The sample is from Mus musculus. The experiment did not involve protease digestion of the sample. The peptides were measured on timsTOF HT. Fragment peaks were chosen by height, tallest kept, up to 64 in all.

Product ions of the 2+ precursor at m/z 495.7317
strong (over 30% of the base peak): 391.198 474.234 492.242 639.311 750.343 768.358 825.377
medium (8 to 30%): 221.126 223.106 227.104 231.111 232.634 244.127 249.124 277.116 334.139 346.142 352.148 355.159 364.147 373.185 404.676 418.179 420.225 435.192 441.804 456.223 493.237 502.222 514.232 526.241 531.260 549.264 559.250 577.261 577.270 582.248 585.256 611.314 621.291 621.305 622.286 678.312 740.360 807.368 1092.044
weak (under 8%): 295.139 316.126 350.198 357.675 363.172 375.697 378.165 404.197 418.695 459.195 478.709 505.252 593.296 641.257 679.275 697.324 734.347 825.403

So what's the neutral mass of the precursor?
Applying (m/z − 1.00728) × 2 yields 989.449 Da.

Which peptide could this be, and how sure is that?
KDFTFEGF 98%

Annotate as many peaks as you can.
221.126 internal FT-CO, 223.106 y2, 227.104 b2-NH3, 231.111 internal FT-H2O, 244.127 b2, 249.124 internal FT, 277.116 internal FE, 334.139 y3-H2O, 352.148 y3, 364.147 internal DFT, 373.185 b3-H2O, 378.165 internal TFE, 391.198 b3, 404.676 b7-NH3 2+, 474.234 b4-H2O, 492.242 b4, 582.248 y5-H2O, 611.314 a5, 621.305 b5-H2O, 622.286 b5-NH3, 639.311 b5, 740.360 a6, 750.343 b6-H2O, 768.358 b6, 807.368 b7-H2O, 825.377 b7

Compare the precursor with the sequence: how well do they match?
Calculated m/z 495.7320 implies an error of -0.6 ppm.

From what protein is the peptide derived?
Protein zer-1 homolog (Zer1, Q80ZJ6), residues 167 to 174.